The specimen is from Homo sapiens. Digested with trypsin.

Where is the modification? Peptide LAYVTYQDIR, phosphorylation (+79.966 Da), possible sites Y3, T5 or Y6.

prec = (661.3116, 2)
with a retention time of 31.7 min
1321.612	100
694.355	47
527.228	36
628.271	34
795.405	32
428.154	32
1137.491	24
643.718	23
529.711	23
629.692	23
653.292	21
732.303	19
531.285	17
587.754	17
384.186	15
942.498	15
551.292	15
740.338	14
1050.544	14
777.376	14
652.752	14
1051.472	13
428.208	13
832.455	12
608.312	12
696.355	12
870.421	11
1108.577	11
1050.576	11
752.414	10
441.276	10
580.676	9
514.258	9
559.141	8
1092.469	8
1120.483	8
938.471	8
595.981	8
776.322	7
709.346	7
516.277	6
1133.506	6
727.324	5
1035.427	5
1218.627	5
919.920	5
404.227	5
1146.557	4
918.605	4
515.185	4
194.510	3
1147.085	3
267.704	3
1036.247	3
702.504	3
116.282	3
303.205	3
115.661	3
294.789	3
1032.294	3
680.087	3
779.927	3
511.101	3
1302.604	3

Fits Y3, not T5: b3 at 428.154, b4 at 527.228 and y6 at 795.405. Evidence: b4 at 527.228, b5 at 628.271 and y5 at 694.355. Fits Y3. Does not fit Y6. The position is Y3, as in LAY[Phospho]VTYQDIR.

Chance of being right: 99%
Labelled peaks: 428.154 (b3); 514.258 (y4-NH3); 515.185 (internal-AY[Phospho]VT); 527.228 (b4); 531.285 (y4); 628.271 (b5); 694.355 (y5); 777.376 (y6-H2O); 795.405 (y6); 1120.483 (y8-NH3); 1137.491 (y8); 1321.612 (precursor)